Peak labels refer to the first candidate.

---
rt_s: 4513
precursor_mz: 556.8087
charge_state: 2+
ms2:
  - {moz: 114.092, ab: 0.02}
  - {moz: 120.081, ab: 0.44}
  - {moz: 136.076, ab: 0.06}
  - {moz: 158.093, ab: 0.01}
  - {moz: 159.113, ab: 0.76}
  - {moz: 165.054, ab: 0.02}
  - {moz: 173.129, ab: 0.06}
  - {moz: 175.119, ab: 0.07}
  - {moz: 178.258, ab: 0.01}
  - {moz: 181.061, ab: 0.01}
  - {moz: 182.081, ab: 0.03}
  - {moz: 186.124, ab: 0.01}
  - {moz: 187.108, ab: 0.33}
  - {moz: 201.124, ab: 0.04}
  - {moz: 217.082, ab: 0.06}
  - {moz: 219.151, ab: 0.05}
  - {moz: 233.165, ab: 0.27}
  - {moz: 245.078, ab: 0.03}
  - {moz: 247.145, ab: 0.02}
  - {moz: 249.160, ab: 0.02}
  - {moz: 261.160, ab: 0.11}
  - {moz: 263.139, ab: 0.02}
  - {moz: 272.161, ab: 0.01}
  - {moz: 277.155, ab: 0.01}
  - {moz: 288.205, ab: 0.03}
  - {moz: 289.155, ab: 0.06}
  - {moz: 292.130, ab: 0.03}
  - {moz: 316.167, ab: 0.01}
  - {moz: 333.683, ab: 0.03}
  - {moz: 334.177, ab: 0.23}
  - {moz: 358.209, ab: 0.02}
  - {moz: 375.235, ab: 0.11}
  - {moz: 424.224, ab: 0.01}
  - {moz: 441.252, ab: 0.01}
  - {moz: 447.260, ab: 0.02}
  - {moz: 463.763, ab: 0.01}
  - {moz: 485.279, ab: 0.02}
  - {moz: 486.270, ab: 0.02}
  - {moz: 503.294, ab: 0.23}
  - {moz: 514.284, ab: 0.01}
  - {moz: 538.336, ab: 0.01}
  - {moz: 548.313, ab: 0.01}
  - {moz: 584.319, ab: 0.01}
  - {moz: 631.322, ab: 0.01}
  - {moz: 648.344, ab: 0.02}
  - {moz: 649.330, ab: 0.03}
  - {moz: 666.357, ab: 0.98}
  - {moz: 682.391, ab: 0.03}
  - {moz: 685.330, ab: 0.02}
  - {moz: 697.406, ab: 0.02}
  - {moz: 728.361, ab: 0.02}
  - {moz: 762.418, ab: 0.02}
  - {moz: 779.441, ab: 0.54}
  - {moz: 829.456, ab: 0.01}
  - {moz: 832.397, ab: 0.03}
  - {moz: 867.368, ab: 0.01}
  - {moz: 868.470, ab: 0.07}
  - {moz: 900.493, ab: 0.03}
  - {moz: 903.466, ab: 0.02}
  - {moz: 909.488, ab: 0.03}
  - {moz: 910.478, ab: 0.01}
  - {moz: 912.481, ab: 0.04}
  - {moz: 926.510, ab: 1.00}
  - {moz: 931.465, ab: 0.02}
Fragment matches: 175.119 = y1, 288.205 = y2, 375.235 = y3, 503.294 = y4, 666.357 = y5, 333.683 = y5++, 779.441 = y6, 926.510 = y7, 463.763 = y7++, 187.108 = b2, 334.177 = b3, 447.260 = b4, 158.093 = y1-NH3, 358.209 = y3-NH3, 485.279 = y4-H2O, 486.270 = y4-NH3, 648.344 = y5-H2O, 649.330 = y5-NH3, 762.418 = y6-NH3, 909.488 = y7-NH3, 316.167 = b3-H2O, 159.113 = a2, 173.129 = int(SL-CO), 201.124 = int(SL), 219.151 = int(VF-CO), 233.165 = int(FL-CO), 247.145 = int(VF), 249.160 = int(LY-CO), 261.160 = int(FL), 277.155 = int(LY), 292.130 = int(YQ), 424.224 = int(FLY), 120.081 = F immonium, 136.076 = Y immonium
Leading candidate: SVFLYQSLR
Estimated probability: 0.99
Close rivals: -
PTMs: none
Chemical formula: C52H81N13O14
Mass error: +0.2 ppm
Share of listed intensity explained: 89%
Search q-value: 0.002
Species: Homo sapiens

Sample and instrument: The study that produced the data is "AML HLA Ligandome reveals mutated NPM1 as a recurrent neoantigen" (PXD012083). The sample comes from Homo sapiens. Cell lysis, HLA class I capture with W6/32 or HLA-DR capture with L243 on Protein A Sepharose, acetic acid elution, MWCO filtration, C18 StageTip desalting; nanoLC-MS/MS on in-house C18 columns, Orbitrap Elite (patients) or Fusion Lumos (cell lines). Sample conditions: clinical group: acute myeloid leukemia; extract: HLA-bound peptides (immunoprecipitation). Data were acquired on peptides that had not been treated with a protease. Dissociation method: HCD.